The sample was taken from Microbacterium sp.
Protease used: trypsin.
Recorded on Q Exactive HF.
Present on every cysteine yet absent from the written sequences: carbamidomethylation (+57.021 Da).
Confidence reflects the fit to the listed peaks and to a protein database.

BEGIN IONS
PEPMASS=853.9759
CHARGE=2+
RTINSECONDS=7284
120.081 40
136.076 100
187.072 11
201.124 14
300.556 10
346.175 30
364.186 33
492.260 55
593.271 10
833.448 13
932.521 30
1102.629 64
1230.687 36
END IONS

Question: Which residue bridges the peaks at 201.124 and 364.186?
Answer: The residue matching the gap of 163.062 is tyrosine (Y), residue mass 163.063.

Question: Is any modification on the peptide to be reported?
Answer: Negative.

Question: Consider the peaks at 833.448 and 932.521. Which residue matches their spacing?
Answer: They sit 99.073 apart, and that matches valine (V) (residue mass 99.068).

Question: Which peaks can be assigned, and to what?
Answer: y4 492.26, y7 +DLL 833.45, y8 +V 932.52, y11 +QGL 1230.69, b2 +LS 201.12, b3 +Y 364.19, b10 1102.63, b3-H2O 346.18, imm(Y) 136.08

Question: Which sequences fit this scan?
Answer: LSYLQGLVDLLPYGR [99%]

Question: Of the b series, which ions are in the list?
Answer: b2, b3 and b10.

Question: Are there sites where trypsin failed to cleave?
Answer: Missed cleavages: none.